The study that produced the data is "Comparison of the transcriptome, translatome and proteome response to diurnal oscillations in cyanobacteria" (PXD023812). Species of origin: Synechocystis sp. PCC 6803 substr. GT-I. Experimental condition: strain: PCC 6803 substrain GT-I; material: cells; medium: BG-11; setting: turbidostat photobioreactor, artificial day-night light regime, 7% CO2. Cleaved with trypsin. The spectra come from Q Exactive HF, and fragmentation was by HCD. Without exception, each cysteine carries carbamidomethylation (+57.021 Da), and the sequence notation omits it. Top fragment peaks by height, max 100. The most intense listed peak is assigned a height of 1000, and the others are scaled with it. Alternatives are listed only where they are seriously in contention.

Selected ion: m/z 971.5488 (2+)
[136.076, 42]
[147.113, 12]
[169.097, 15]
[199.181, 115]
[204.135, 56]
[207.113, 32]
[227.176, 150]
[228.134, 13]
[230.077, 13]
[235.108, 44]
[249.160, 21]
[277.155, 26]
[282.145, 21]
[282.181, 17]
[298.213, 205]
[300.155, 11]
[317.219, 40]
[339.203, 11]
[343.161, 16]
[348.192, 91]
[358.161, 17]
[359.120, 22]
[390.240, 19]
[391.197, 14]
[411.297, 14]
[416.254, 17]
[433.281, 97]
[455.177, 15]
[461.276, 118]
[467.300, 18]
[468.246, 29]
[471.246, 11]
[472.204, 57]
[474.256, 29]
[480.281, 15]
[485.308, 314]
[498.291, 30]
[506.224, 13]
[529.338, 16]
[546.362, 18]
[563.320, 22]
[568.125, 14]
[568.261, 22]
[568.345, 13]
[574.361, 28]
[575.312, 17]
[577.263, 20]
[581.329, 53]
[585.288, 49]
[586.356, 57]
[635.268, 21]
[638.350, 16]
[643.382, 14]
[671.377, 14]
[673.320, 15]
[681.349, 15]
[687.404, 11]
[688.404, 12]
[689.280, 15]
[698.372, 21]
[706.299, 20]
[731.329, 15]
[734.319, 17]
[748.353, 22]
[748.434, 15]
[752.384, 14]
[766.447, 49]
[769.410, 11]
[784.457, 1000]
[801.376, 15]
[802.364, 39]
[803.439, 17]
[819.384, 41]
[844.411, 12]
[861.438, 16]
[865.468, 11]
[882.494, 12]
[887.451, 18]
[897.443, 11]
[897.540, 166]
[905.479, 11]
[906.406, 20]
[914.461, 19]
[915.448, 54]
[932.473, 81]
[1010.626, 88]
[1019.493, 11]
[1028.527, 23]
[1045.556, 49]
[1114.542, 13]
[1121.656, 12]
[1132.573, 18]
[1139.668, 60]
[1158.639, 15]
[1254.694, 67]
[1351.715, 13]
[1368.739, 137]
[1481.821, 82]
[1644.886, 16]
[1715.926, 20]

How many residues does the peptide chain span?
18 amino acid residues.

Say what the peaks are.
784.457 -> y8, 485.308 -> y5, 298.213 -> b3, 897.540 -> y9, 227.176 -> b2, 1368.739 -> y13, 461.276 -> b4, 199.181 -> a2, 433.281 -> a4, 348.192 -> internal-IAY, 1010.626 -> y10, 1481.821 -> y14, 932.473 -> b8, 1254.694 -> y12, 1139.668 -> y11, 586.356 -> y6, 472.204 -> internal-LNDE, 204.135 -> y2, 915.448 -> b8-NH3, 581.329 -> internal-PTTPAL, 1045.556 -> b9, 766.447 -> y8-H2O, 235.108 -> internal-AY, 136.076 -> imm. Y, 317.219 -> y3, 207.113 -> internal-AY-CO, 468.246 -> internal-PTTPA, 574.361 -> b5, 277.155 -> internal-YL, 1028.527 -> b9-NH3, 359.120 -> internal-NDE, 249.160 -> internal-YL-CO, 282.145 -> internal-PTT-H2O, 1715.926 -> y16, 914.461 -> b8-H2O, 546.362 -> a5, 282.181 -> internal-PAL, 358.161 -> internal-DEL, 1644.886 -> y15, 343.161 -> internal-LND, 1158.639 -> b10, 169.097 -> internal-PA, 671.377 -> b6-NH3, 391.197 -> internal-YLN, 1351.715 -> y13-NH3, 568.345 -> y6-H2O, 228.134 -> internal-LN, 230.077 -> internal-ND, 506.224 -> internal-YLND, 147.113 -> y1, 688.404 -> b6, 1121.656 -> y11-H2O, 300.155 -> internal-PTT, 687.404 -> y7, 471.246 -> internal-DELI, 339.203 -> internal-PALG

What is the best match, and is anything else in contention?
LIAYLNDELIPTTPALGK
Confidence: very strong

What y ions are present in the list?
y1, y2, y3, y5, y6, y7, y8, y9, y10, y11, y12, y13, y14, y15 and y16.

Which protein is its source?
Isocitrate dehydrogenase [NADP] (icd, P80046), residues 175 to 192.

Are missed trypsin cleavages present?
Missed sites: 0.